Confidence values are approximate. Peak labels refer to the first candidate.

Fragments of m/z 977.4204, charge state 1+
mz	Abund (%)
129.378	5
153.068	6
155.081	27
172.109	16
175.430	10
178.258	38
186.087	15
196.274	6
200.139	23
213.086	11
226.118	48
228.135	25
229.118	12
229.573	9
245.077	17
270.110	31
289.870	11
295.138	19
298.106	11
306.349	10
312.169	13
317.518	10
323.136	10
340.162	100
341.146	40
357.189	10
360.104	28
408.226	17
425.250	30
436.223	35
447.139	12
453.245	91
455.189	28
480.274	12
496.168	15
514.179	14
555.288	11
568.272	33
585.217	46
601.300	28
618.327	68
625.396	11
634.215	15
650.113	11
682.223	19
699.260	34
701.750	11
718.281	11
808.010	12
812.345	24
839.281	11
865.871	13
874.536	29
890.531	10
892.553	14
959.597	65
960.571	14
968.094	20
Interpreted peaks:
- y_6, 618.33
- b_2, 245.08
- b_3, 360.10
- b_5, 514.18
- b_6, 585.22
- b_7, 699.26
- b_8, 812.35
- y_6-NH3, 601.30
- b_5-H2O, 496.17
- PGA internal, 226.12
- DPG internal, 270.11
- PGAN internal, 340.16
- DPGA internal, 341.15
- PGANL internal, 453.25
Candidates, best first:
* DEDPGANLF (confidence 99%)
Mods: none
Mass error: -0.7 ppm
Share of listed intensity explained: 44%
Protein match: Cilia- and flagella-associated protein 119 (CFAP119, A1A4V9)
Precursor neutral mass: 976.413 Da
Residues whose order the peaks leave open: D1-E2, P4-G5

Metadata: The sample material stems from Homo sapiens. Sample conditions: clinical group: acute myeloid leukemia; extract: HLA-bound peptides (immunoprecipitation). A protease was not used on the sample before the peptides were measured. Fragmentation used: HCD.